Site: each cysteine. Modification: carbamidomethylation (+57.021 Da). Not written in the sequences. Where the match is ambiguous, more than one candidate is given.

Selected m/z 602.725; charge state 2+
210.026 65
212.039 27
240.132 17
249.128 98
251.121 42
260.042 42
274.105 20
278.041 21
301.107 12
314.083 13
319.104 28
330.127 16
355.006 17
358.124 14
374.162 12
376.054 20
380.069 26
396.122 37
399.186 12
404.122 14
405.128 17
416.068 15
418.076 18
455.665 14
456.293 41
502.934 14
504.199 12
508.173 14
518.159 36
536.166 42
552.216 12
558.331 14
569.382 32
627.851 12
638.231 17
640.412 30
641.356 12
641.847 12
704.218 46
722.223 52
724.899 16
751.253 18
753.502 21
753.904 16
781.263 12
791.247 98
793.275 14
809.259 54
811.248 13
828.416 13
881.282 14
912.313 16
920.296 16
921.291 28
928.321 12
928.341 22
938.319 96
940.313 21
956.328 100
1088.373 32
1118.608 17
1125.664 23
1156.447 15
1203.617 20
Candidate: GTCGCGESFMV (prob. 99%)
Molecular formula: C47H73N13O18S3
Intensity explained: 39%
Backbone bonds with an ion: 5 of 10
Protein match: Iron-sulfur assembly protein 1 (ISA1, Q07821)
Location: 240-250
Observed mass: 1203.435 Da
Residues the ladder does not order: G1-C3, G4-C5, G6-E7, M10-V11
Peak annotations:
y2	249.128
internal-GES	274.105
b3	319.104
b4-18	358.124
internal-GCGE	404.122
b5	536.166
b7-18	704.218
b7	722.223
a8	781.263
b8-18	791.247
b8	809.259
b9-18	938.319
b9	956.328

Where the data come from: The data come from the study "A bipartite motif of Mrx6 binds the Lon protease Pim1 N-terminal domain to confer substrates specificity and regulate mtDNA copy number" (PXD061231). This sample is of Saccharomyces cerevisiae origin. Proteins were digested with trypsin. Instrument = impact II. Note that fragments of known charge are reported as if singly charged.